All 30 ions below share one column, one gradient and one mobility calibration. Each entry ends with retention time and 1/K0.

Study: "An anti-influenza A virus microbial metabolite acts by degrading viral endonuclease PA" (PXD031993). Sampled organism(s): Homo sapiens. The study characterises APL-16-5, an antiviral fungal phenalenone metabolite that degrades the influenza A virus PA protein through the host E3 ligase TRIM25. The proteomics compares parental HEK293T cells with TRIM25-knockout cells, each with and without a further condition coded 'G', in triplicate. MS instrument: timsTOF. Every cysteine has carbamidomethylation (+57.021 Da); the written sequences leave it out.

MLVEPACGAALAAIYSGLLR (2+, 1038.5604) RT 87.8 min; 1/K0 = 1.217
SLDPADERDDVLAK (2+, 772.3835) RT 27.1 min; 1/K0 = 1.038
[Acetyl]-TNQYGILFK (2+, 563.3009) RT 64.3 min; 1/K0 = 0.901
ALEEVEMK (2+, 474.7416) RT 30.0 min; 1/K0 = 0.833
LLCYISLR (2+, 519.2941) RT 52.1 min; 1/K0 = 0.877
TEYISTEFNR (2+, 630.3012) RT 32.7 min; 1/K0 = 0.948
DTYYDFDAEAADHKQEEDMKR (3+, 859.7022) RT 26.8 min; 1/K0 = 1.057
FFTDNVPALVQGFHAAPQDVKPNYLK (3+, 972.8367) RT 68.9 min; 1/K0 = 1.049
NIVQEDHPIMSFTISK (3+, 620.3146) RT 51.6 min; 1/K0 = 0.812
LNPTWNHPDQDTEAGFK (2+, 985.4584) RT 31.4 min; 1/K0 = 1.142
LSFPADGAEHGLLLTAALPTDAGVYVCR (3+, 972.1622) RT 79.4 min; 1/K0 = 1.036
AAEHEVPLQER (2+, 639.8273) RT 11.7 min; 1/K0 = 0.949
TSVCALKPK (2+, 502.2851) RT 9.9 min; 1/K0 = 0.886
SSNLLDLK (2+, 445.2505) RT 36.9 min; 1/K0 = 0.806
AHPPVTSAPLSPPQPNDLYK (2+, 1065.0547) RT 42.3 min; 1/K0 = 1.217
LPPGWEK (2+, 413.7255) RT 22.4 min; 1/K0 = 0.765
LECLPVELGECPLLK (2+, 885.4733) RT 72.9 min; 1/K0 = 1.119
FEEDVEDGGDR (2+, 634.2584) RT 14.4 min; 1/K0 = 0.915
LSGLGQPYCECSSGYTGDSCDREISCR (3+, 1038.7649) RT 34.3 min; 1/K0 = 1.054
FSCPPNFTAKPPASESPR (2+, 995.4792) RT 31.5 min; 1/K0 = 1.156
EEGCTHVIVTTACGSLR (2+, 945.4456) RT 29.6 min; 1/K0 = 1.142
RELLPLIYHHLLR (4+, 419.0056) RT 50.2 min; 1/K0 = 0.766
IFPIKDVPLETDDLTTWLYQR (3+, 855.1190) RT 82.9 min; 1/K0 = 0.976
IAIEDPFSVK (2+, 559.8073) RT 57.6 min; 1/K0 = 0.887
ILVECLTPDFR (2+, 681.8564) RT 61.6 min; 1/K0 = 0.964
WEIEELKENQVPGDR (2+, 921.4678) RT 42.7 min; 1/K0 = 1.152
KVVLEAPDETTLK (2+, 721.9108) RT 30.8 min; 1/K0 = 1.038
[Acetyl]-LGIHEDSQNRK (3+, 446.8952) RT 9.3 min; 1/K0 = 0.775
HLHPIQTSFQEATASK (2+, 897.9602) RT 22.3 min; 1/K0 = 1.132
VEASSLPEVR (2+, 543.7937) RT 25.8 min; 1/K0 = 0.869